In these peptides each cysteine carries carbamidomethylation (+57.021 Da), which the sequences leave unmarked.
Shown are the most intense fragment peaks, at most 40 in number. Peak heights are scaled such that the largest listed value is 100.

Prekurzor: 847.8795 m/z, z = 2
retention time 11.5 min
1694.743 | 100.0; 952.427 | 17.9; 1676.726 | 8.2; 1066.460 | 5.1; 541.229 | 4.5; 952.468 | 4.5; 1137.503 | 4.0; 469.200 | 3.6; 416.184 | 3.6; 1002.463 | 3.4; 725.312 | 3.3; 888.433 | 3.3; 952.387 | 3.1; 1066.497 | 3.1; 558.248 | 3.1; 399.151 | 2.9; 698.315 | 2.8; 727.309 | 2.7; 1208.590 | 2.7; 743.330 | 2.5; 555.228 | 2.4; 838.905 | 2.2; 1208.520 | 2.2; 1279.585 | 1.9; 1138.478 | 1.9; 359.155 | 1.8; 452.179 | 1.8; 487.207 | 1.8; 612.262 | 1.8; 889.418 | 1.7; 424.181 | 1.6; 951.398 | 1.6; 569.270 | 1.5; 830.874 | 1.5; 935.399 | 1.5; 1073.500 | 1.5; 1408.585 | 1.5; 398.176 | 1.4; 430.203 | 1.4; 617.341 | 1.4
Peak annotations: 555.228: y4; 727.309: y6; 952.427: y8; 1066.460: y9; 1137.503: y10; 569.270: y10++; 1208.520: y11; 1279.585: y12; 1408.585: y13; 416.184: b4; 487.207: b5; 558.248: b6; 743.330: b8; 888.433: y8-CH4SO; 935.399: y8-NH3; 1002.463: y9-CH4SO; 1073.500: y10-CH4SO; 398.176: b4-H2O; 399.151: b4-NH3; 469.200: b5-H2O; 541.229: b6-NH3; 612.262: b7-NH3; 725.312: b8-H2O; 951.398: b10-NH3; 1694.743: precursor; 359.155: internal SAEA
Call: QSAEAAANPQTAM(ox)M(ox)NK
Match probability: 90%
PTMs: oxidation on M13 and oxidation on M14
Formula: C66H111N21O27S2
Monoisotopic mass: 1693.7400 Da
Precursor mass error: +2.6 ppm
Backbone bonds with an ion: 8 of 15
Order taken from the database: Q1-A3, P9-Q10, T11-A12, M13-K16

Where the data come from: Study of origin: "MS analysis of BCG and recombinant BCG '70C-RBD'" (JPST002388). Sample conditions: organism: Mycobacterium bovis BCG; medium: Sauton medium; extract: SDS-PAGE gel band, in-gel trypsin digest. Proteins were subjected to digestion with trypsin. What were the spectra measured on? TripleTOF 5600.